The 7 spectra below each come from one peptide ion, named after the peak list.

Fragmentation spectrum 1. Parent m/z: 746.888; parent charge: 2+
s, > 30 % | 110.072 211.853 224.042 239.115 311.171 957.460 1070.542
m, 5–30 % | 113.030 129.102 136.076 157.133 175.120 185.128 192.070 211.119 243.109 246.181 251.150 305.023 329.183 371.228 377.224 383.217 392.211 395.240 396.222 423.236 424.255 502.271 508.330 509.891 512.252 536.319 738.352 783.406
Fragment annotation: 175.120 -> y1, 383.217 -> y3, 512.252 -> y4, 783.406 -> y7, 392.211 -> y7²⁺, 957.460 -> y8, 1070.542 -> y9, 185.128 -> b2, 423.236 -> b4, 536.319 -> b5, 157.133 -> a2, 395.240 -> a4, 211.119 -> internal TH-CO, 239.115 -> internal TH, 251.150 -> internal HL, 110.072 -> imm(H)
ID: ALTHLC[+71.0371]SALEHAR
Certainty: 90%

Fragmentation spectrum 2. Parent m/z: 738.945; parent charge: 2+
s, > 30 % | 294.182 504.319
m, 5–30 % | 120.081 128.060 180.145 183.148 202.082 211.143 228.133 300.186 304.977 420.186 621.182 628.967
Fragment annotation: 294.182 -> y2, 504.319 -> y4, 228.133 -> b2, 183.148 -> internal IP-CO, 202.082 -> internal NS, 211.143 -> internal IP, 420.186 -> internal NSAF, 120.081 -> imm(F)
ID: INSAFIITIPIFK
Certainty: 90%
PTMs: none; Formula: C73H117N15O17; Residues the ladder does not order: I1-N2, S3-I9, P10-I11, F12-K13

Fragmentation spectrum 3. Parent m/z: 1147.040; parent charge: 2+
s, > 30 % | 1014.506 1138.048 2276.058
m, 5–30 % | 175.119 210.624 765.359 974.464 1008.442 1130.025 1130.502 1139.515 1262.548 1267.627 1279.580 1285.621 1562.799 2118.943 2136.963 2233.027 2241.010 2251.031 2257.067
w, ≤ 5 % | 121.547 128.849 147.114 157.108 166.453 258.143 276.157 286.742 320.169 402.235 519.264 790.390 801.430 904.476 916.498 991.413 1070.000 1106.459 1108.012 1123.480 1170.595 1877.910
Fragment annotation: 175.119 -> y1, 765.359 -> y7, 1008.442 -> y9, 1123.480 -> y10, 1279.580 -> y11, 2136.963 -> y18, 320.169 -> b2, 1014.506 -> b8, 1170.595 -> b9, 1285.621 -> b10, 2118.943 -> b18, 157.108 -> y1-H2O, 519.264 -> y4-H2O, 991.413 -> y9-NH3, 1106.459 -> y10-NH3, 1262.548 -> y11-NH3, 1267.627 -> b10-H2O, 1138.048 -> prec-H2O²⁺
ID: RYGFIYVDRDNEGNGTFNR
Certainty: 90%
PTMs: none; Formula: C100H145N31O32; Residues the ladder does not order: G3-D8, N11-E12, G13-N18

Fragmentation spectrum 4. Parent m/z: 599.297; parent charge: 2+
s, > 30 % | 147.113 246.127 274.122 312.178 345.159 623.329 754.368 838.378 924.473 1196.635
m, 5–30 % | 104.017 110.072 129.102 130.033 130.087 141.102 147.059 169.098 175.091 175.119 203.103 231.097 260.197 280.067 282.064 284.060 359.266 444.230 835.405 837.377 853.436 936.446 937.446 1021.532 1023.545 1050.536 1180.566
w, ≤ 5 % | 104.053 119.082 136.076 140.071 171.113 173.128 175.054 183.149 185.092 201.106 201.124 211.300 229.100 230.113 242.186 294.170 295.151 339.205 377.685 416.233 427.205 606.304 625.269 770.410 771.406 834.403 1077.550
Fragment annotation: 175.119 -> y1, 312.178 -> y2, 427.205 -> y3, 623.329 -> y5, 754.368 -> y6, 377.685 -> y6²⁺, 853.436 -> y7, 924.473 -> y8, 1023.545 -> y9, 274.122 -> b2, 345.159 -> b3, 444.230 -> b4, 294.170 -> y2-H2O, 295.151 -> y2-NH3, 606.304 -> y5-NH3, 147.059 -> a1, 246.127 -> a2, 416.233 -> a4, 171.113 -> internal VA, 201.106 -> internal MP-CO, 229.100 -> internal MP, 104.053 -> imm(M), 110.072 -> imm(H)
ID: C[+71.0371]VAVMPVDHR
Certainty: 90%

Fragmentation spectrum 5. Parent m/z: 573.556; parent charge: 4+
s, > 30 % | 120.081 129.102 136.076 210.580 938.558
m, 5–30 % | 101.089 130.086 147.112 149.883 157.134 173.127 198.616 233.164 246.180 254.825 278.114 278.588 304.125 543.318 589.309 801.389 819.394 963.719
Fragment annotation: 147.112 -> y1, 246.180 -> y2, 543.318 -> y5, 938.558 -> y9, 589.309 -> b5, 819.394 -> b7, 129.102 -> y1-H2O, 130.086 -> y1-NH3, 801.389 -> b7-H2O, 278.114 -> internal YN, 120.081 -> imm(F), 136.076 -> imm(Y)
ID: DGRFIETVGTYNPVAKPAEVK
Certainty: 90%
PTMs: none; Formula: C103H163N27O32; Residues the ladder does not order: D1-I5, E6-T7, V8-N12, P13-K16, P17-E19

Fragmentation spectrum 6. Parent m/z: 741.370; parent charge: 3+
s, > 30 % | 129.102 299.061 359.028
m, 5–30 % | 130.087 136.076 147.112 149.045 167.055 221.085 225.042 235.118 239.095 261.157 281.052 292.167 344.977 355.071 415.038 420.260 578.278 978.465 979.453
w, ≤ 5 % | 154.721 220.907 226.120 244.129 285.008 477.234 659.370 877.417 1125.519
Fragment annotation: 147.112 -> y1, 261.157 -> y2, 477.234 -> y4, 578.278 -> y5, 877.417 -> y8, 978.465 -> y9, 1125.519 -> y10, 292.167 -> b2, 420.260 -> b3, 129.102 -> y1-H2O, 130.087 -> y1-NH3, 244.129 -> y2-NH3, 136.076 -> imm(Y)
ID: KYKPHGVC[+71.0371]LM[+15.9949]TGEITSENK
Certainty: 90%

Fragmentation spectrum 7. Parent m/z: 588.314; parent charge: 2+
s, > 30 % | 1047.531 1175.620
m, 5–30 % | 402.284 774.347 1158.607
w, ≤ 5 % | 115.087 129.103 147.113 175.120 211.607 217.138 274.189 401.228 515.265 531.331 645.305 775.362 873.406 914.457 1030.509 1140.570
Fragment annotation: 147.113 -> y1, 402.284 -> y3, 531.331 -> y4, 401.228 -> b3, 645.305 -> b5, 774.347 -> b6, 873.406 -> b7, 515.265 -> b8²⁺, 129.103 -> y1-H2O, 914.457 -> y7-NH3, 217.138 -> a2, 1175.620 -> prec
ID: MIREDEVRK
Certainty: 90%
PTMs: none; Formula: C48H86N16O16S; Residues the ladder does not order: M1-R3, E4-D5

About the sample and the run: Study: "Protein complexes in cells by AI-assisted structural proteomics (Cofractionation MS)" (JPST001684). Species sampled: Bacillus subtilis subsp. subtilis str. 168. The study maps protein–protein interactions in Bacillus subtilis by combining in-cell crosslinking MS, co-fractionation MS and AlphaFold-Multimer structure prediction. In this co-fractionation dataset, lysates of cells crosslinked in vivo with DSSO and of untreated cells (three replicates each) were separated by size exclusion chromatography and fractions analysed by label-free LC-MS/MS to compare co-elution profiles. The protein sample was treated with trypsin for digestion. Instrument for these spectra: Q Exactive.